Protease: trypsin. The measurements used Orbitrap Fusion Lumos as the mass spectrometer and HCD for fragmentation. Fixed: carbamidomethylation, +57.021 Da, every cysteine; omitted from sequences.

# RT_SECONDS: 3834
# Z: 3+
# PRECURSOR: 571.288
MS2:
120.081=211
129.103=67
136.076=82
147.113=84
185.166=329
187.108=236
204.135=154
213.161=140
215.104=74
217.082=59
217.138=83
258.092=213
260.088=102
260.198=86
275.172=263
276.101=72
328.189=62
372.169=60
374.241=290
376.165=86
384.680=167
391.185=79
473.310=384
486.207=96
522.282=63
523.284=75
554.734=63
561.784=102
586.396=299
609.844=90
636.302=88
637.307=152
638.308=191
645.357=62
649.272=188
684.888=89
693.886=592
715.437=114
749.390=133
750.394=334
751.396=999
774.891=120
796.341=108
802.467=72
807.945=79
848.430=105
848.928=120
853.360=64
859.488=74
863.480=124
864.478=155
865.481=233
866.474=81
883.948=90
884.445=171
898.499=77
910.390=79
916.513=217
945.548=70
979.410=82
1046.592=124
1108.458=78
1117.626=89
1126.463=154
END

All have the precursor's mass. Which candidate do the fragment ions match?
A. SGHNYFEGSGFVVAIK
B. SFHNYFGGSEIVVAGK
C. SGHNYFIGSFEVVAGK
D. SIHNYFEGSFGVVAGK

SFHNYFGGSEIVVAGK, option B. Matched b and y fragment ions: 2 for A, 17 for B, 5 for C and 5 for D.

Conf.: firm
Explained peaks: 147.113 y1, 204.135 y2, 275.172 y3, 374.241 y4, 473.310 y5, 586.396 y6, 715.437 y7, 802.467 y8, 859.488 y9, 916.513 y10, 372.169 b3, 486.207 b4, 649.272 b5, 796.341 b6, 853.360 b7, 910.390 b8, 1126.463 b10, 129.103 y1-H2O, 187.108 y2-NH3, 898.499 y10-H2O, 523.284 y11-H2O^2, 979.410 b9-H2O, 1108.458 b10-H2O, 554.734 b10-H2O^2, 120.081 immonium F, 136.076 immonium Y